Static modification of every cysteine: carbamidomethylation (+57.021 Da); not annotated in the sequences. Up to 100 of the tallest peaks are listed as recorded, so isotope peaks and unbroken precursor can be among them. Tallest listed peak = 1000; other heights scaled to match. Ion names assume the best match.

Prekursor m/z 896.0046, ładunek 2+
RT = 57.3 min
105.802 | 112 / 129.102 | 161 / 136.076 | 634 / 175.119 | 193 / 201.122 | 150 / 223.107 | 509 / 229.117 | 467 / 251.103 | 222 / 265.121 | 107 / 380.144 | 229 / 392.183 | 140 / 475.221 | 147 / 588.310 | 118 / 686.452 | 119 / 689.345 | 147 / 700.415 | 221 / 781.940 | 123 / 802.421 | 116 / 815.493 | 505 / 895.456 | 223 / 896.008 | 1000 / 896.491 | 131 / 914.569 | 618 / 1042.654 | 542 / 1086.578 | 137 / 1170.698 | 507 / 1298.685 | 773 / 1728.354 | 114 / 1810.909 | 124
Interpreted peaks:
ion	m/z
y1	175.119
y6	686.452
y7	815.493
y8	914.569
y9	1042.654
y10	1170.698
y12^2	700.415
y13^2	781.940
b2	229.117
b3	392.183
b4-H2O	475.221
a2	201.122
imm. Y	136.076
Call: DLYTQQKVEILTALR - 99%
Monoisotopic mass: 1789.9938 Da; Mass error: +0.5 ppm; Share of listed intensity explained: 51%; Backbone bonds with an ion: 8 of 14; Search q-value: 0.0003; Source protein: Protein LZIC (LZIC, Q8WZA0); Taxon: Homo sapiens; Observed mass: 1789.995 Da

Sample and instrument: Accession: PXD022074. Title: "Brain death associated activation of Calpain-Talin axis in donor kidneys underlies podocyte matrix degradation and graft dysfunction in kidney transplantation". organism=Homo sapiens. Recorded for this sample: run type: fraction series; material: kidney cortex biopsy, pooled; fraction: gel slice 20. Enzyme used for proteolysis: trypsin. Data acquired on Q Exactive HF.